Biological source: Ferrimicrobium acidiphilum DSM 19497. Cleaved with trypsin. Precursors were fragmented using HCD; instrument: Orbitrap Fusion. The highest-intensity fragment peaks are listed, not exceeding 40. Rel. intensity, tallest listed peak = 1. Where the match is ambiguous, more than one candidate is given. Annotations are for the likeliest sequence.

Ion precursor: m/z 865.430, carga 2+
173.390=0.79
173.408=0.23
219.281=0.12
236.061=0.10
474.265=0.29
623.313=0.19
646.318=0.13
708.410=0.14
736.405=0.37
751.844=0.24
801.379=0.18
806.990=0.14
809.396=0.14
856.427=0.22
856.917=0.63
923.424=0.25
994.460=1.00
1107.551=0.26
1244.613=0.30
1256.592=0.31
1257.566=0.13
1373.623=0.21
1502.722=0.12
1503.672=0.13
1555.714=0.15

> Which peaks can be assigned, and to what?
474.265 (y4); 646.318 (y6 +GD); 923.424 (y8 +NY); 994.460 (y9 +A); 1107.551 (y10 +I); 1244.613 (y11 +H); 1373.623 (y12 +E); 751.844 (y13++ +E); 801.379 (y14++ +V); 623.313 (b5); 736.405 (b6 +I); 1256.592 (b11); 1555.714 (b14 +GIE); 856.427 (precursor-H2O++); 856.917 (precursor-NH3++)

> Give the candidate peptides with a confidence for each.
KVEEHIANYGDGIER
Confidence: confident, 99%

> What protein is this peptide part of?
Glutamine synthetase (glnII, A0A0D8FUH5), residues 252 to 266.

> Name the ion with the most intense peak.
m/z 994.460 represents y9, namely the last 9 residues (ANYGDGIER), charge 1+.

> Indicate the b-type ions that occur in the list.
b5, b6, b11 and b14.